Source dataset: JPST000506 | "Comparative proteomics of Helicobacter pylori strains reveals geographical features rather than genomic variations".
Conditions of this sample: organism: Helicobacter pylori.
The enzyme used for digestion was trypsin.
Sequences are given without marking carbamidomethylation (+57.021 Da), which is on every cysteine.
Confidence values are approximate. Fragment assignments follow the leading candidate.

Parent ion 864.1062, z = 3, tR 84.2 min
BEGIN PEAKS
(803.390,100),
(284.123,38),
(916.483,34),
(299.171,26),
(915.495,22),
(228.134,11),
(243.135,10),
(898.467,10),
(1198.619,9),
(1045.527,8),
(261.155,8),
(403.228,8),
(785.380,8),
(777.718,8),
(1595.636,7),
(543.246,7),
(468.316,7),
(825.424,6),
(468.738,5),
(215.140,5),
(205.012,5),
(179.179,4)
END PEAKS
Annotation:
* 261.155 = y2 +NK
* 403.228 = y4 +AA
* 803.390 = y8
* 916.483 = y9 +L
* 1045.527 = y10 +E
* 228.134 = b2 +LN
* 299.171 = b3 +A
* 915.495 = b8
* 1198.619 = b11 +PAD
* 785.380 = b7-17
* 898.467 = b8-17
* 215.140 = int(EI-28)
* 243.135 = int(EI)
* 284.123 = int(PAD)
* 543.246 = int(PSTN[Deamidated]AA)
Possible sequences:
  LNAIFNEIPADYAIELPSTN[Deamidated]AANK	moderate, 80%
  none of these	very low, 20%
Measured neutral mass: 2589.297 Da